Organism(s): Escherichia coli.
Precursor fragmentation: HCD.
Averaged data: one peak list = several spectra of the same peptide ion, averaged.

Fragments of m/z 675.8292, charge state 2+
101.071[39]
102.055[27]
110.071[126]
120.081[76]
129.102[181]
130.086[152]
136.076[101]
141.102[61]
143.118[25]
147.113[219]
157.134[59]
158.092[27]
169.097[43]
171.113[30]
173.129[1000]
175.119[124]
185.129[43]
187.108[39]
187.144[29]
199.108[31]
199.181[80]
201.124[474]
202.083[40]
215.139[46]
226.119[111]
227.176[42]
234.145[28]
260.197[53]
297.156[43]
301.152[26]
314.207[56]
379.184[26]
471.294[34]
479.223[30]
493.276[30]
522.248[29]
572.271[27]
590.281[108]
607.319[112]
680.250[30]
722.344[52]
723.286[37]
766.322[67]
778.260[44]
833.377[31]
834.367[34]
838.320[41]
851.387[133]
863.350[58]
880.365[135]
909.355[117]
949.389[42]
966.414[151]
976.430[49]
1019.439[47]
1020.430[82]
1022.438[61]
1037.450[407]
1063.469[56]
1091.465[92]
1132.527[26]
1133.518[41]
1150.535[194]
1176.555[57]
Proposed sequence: SLIADEDNPNLK plus a sodium ion in place of a proton (+21.982 Da), site not determined [confident]
Protein match: Iron-sulfur cluster insertion protein ErpA (erpA, P0ACC3)
Residues: 21-32
Organism: Escherichia coli
Annotation: y1 = 147.113, y2 = 260.197, y4 = 471.294, y6 = 722.344, y7 = 851.387, y8 = 966.414, y9 = 1037.450, y10 = 1150.535, b2 = 201.124, b3 = 314.207, b7 = 766.322, b8 = 880.365, b10 = 1091.465, y1-18 = 129.102, y1-17 = 130.086, y7-18 = 833.377, y7-17 = 834.367, y8-17 = 949.389, y9-18 = 1019.439, y9-17 = 1020.430, y10-18 = 1132.527, y10-17 = 1133.518, a2 = 173.129, a10 = 1063.469, IA-28 internal = 157.134, IA internal = 185.129, LI-28 internal = 199.181, LI internal = 227.176, immonium E = 102.055